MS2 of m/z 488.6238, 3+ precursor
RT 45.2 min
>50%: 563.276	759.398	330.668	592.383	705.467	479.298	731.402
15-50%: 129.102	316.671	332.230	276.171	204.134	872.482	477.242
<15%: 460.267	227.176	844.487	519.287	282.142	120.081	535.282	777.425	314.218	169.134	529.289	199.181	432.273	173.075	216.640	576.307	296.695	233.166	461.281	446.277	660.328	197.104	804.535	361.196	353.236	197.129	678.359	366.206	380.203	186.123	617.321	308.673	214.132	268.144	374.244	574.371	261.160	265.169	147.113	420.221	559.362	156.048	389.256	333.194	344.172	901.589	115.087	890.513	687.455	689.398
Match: RFVC(cam)PVILFKGK
Confidence: 99%
Runners-up: n/a
PTMs: carbamidomethylation on C4
Formula: C70H114N18O14S
Calculated monoisotopic mass: 1462.8483 Da
Mass error: +0.9 ppm
Share of listed intensity explained: 81%
Protein match: Phosphatidylinositol-3,5-bisphosphate 3-phosphatase MTMR14 (MTMR14, Q8NCE2)
Neutral mass: 1462.850 Da
Peak labels: 120.081 imm(F), 129.102 y1-H2O, 147.113 y1, 169.134 int. PV-CO, 186.123 y2-H2O, 197.129 int. PV, 199.181 int. IL-CO, 204.134 y2, 227.176 int. IL, 233.166 int. LF-CO, 261.160 int. LF, 276.171 int. FK, 282.142 b4²⁺, 296.695 y5²⁺, 314.218 y3-H2O, 330.668 b5²⁺, 332.230 y3, 333.194 int. FKG, 353.236 y6²⁺, 374.244 int. ILF, 380.203 b6²⁺, 389.256 int. LFK, 446.277 int. LFKG, 479.298 y4, 535.282 a4, 563.276 b4, 592.383 y5, 660.328 b5, 705.467 y6, 731.402 a6, 759.398 b6, 804.535 y7, 844.487 a7, 872.482 b7, 901.589 y8

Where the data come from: Source species: Homo sapiens. The experiment used HCD for fragmentation.